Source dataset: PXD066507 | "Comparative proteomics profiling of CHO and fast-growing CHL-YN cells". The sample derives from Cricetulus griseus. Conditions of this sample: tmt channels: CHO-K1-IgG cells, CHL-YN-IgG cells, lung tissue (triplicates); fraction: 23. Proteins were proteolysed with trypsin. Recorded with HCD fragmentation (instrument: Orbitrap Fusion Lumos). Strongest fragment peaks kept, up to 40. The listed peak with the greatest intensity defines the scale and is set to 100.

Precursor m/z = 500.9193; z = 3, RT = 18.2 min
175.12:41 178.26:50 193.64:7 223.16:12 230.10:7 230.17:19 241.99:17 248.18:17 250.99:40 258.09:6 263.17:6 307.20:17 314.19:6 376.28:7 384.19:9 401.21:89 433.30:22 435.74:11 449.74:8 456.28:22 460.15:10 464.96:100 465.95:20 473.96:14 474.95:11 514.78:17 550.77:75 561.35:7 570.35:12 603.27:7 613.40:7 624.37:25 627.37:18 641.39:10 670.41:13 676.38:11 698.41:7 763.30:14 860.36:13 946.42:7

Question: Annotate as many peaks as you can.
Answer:
y3	401.21
b8^2+	550.77
y1	175.12
b4-NH3	624.37
b2-NH3	456.28
whole tag	230.17
y6	763.30
y7	860.36
b4	641.39
int. PC(+57.02)SD	460.15
y3-NH3	384.19
b6^2+	449.74
a4	613.40
int. PC(+57.02)-CO	230.10
y5	603.27
b1^2+	193.64
int. PC(+57.02)	258.09

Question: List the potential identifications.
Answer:
1) (+229.16)-RSPAPC(+57.02)SDPER, probability 99%